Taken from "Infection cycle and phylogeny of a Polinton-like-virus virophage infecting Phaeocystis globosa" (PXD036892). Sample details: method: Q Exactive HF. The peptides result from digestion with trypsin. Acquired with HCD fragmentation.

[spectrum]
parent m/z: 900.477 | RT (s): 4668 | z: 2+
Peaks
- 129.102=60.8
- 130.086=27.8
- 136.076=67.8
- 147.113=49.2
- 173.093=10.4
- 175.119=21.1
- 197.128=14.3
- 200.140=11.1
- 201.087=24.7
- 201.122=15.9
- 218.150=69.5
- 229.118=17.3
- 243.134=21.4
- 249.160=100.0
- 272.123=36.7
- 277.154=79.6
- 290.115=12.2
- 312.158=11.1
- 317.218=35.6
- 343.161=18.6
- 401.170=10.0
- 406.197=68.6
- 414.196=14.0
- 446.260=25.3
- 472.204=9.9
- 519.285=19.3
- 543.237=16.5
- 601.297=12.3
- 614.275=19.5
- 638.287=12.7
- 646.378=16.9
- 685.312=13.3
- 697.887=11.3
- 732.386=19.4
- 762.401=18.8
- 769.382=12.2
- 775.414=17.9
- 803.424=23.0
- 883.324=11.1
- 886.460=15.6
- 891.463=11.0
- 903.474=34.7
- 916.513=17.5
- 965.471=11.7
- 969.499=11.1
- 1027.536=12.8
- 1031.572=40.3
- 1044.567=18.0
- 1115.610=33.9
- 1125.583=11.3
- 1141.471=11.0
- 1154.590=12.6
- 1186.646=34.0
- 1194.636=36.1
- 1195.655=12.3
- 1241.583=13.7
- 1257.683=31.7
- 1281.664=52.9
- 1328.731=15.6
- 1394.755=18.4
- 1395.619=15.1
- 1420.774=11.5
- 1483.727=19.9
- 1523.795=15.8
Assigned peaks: 147.113 (y(1) +K); 218.150 (y(2) +A); 317.218 (y(3) +V); 446.260 (y(4) +E); 646.378 (y(6) +SI); 775.414 (y(7) +E); 903.474 (y(8) +Q); 1031.572 (y(9) +K); 1194.636 (y(10) +Y); 1281.664 (y(11) +S); 1394.755 (y(12) +L); 697.887 (y(12)(2+)); 1523.795 (y(13) +E); 762.401 (y(13)(2+)); 277.154 (b(2) +YL); 406.197 (b(3) +E); 519.285 (b(4) +L); 769.382 (b(6) +SY); 1483.727 (b(12)); 129.102 (y(1)-H2O); 130.086 (y(1)-NH3); 200.140 (y(2)-H2O); 201.122 (y(2)-NH3); 886.460 (y(8)-NH3); 249.160 (a(2)); 891.463 (parent-H2O(2+)); 229.118 (internal EV); 243.134 (internal LE); 136.076 (immonium Y)
ID: YLELSYKQESIEVAK (prob. 99%)
Mods: none
Formula: C82H130N18O27
Cleavages seen: 12 of 14
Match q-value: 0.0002
Precursor neutral mass: 1798.939 Da
Residues the ladder does not order: Y1-L2, S10-I11